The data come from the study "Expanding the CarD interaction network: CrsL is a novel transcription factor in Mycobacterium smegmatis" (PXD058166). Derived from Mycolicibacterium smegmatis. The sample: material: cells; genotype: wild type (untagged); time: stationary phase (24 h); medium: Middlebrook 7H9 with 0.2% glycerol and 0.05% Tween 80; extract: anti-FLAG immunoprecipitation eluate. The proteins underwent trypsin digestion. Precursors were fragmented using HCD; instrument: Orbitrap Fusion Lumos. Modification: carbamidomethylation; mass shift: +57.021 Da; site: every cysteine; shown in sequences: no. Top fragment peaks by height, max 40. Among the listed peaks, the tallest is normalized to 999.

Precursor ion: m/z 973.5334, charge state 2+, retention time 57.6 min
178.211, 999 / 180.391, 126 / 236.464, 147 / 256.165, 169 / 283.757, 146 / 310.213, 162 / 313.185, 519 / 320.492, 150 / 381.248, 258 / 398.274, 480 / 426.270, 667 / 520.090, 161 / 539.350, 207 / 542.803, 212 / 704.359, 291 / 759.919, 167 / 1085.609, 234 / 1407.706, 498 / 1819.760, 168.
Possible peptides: {"GLAALIPTGPVDGAPDGLSPK": "low"}
Measured neutral mass: 1945.052 Da
Annotated peaks: 256.165 internal-LAA | 313.185 b4 | 398.274 a5 | 426.270 b5 | 539.350 b6 | 704.359 y15++ | 1407.706 y15